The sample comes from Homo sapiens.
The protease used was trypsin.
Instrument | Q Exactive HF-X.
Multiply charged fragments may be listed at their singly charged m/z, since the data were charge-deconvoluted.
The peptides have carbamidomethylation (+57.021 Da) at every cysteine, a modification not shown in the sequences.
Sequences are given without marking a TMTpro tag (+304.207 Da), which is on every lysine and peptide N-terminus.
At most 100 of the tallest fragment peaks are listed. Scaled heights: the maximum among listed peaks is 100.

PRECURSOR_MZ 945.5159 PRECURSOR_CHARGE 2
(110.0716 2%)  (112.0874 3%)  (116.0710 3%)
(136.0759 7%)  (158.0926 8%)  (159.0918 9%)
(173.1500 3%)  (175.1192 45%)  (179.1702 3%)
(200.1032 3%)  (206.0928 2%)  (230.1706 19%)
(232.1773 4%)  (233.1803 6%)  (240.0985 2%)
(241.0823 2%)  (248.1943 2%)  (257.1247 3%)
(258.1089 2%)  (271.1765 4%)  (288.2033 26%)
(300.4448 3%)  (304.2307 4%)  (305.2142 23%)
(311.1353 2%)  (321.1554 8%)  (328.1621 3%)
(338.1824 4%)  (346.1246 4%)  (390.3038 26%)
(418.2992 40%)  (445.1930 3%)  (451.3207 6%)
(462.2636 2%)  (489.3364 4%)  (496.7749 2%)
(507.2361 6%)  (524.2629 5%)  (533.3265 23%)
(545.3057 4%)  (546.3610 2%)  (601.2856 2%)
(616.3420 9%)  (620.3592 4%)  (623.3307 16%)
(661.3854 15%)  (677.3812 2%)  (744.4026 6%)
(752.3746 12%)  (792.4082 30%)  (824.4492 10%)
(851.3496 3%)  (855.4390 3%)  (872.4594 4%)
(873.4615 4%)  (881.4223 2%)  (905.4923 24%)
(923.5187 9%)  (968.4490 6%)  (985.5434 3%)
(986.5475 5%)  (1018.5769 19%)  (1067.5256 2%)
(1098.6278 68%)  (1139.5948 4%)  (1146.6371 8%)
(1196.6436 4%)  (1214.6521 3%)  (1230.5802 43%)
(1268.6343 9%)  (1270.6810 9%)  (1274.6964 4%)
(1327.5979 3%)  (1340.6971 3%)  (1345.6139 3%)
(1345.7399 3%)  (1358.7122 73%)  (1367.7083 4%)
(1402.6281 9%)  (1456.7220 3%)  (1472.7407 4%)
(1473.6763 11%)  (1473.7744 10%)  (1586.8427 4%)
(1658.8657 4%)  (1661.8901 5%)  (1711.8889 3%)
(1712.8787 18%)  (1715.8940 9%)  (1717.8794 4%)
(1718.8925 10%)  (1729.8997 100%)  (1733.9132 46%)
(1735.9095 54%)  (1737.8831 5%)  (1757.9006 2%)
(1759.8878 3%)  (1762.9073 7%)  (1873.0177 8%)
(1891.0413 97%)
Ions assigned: 1098.6278 is y9; 175.1192 is y1; 418.2992 is b1; 792.4082 is b5; 288.2033 is y2; 390.3038 is a1; 905.4923 is b6; 533.3265 is b2; 305.2142 is cleaved tag; 1018.5769 is b7; 1270.6810 is y11; 616.3420 is y5; 158.0926 is y1-NH3; 1146.6371 is b8; 744.4026 is y6; 545.3057 is y4; 873.4615 is y7 iso1; 872.4594 is y7; 1274.6964 is b9; 620.3592 is b3; 1472.7407 is y13; 271.1765 is y2-NH3; 985.5434 is y8; 112.0874 is Imm-R-NH3; 855.4390 is y7-NH3; 1345.7399 is b10; 328.1621 is internal QQA; 677.3812 is b4
Peptide: LDSGDLLQQAQEIR, secure, 99%
Mods: only the fixed ones | Calculated mass: 1889.0179 Da | Bonds covered: 12 of 13 | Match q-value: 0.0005 | Source protein: Nicotinate phosphoribosyltransferase (NAPRT, Q6XQN6) | Protein's organism: Homo sapiens | Observed mass: 1889.017 Da | Order taken from the database: Q11-E12